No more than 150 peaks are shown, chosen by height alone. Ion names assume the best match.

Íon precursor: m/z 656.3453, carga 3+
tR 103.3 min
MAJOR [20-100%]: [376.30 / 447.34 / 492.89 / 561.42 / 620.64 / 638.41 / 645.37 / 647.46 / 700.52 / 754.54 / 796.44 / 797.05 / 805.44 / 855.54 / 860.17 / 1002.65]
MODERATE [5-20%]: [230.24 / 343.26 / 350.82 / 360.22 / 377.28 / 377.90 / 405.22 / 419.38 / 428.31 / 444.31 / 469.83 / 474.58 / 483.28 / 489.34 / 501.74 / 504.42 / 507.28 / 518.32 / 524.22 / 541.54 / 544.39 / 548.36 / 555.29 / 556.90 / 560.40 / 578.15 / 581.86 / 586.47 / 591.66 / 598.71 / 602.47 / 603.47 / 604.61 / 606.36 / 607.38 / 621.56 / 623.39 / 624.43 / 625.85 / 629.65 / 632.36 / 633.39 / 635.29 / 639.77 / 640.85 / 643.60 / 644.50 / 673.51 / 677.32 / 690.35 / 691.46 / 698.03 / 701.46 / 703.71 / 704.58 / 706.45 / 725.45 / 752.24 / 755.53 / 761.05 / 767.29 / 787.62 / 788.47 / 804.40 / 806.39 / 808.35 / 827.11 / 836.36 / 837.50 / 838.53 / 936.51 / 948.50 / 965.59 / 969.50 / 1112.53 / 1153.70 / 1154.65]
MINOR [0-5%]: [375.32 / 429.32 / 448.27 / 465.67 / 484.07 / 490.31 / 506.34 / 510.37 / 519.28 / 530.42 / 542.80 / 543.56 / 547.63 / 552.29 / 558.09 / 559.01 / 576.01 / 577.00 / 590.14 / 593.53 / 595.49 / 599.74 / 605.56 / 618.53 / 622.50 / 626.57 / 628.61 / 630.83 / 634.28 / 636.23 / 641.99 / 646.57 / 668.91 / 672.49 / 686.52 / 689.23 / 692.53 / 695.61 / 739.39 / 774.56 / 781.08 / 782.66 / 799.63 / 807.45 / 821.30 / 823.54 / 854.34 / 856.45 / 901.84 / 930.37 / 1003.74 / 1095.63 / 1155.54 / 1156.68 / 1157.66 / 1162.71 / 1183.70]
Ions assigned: y1 +K[+229.1629] 376.30 | y2 +A 447.34 | y3 +N 561.42 | y4 +E 690.35 | y5 +D 805.44 | y6 +C[+57.0215] 965.59 | y6++ 483.28 | y7 +F 1112.53 | y7++ 556.90 | b1 +[+229.1629]-I 343.26 | b2 +T 444.31 | b5 +PNV 754.54 | b6 +T 855.54 | b6++ 428.31 | b7 +F 1002.65 | b7++ 501.74 | b8 +C[+57.0215] 1162.71 | b8++ 581.86 | b11++ +DEN 761.05 | b12++ +A 796.44 | y3-NH3 544.39 | y5-NH3 788.47 | y6-NH3 948.50 | b4-NH3 638.41 | b6-H2O 837.50 | b6-H2O++ 419.38 | b7-H2O++ 492.89 | b12-H2O++ 787.62 | y1 M+1 377.28 | y2 M+1 448.27 | b5 M+1 755.53 | y5 M+1 806.39 | b6 M+1 856.45 | b7 M+1 1003.74
Peptide call: [+229.1629]-ITPNVTFC[+57.0215]DENAK[+229.1629]
Match probability: 0.90
Alternative assignments: -
Elemental formula: C80[13C]8H141N19[15N]2O27S | Monoisotopic mass: 1966.0236 Da | Share of listed intensity explained: 42% | Backbone bonds with an ion: 10 of 12 | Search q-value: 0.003 | Source protein: Transcription elongation factor, mitochondrial (TEFM, Q96QE5) | Residues: 43-55

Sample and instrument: Source species: Homo sapiens. Sample conditions: run type: fraction series; strain: Jurkat; material: cells; health: T-cell acute lymphoblastic leukemia cell line; time: 4 hours; tmt channels: vehicle (DMSO) x3, ALV1 1 µM, ALV2 1 µM; fraction: 22. Enzymatic digestion was performed using trypsin. Instrument: Orbitrap Fusion Lumos (fragmentation by CID). The fragment scans are low resolution (about ±0.5 m/z).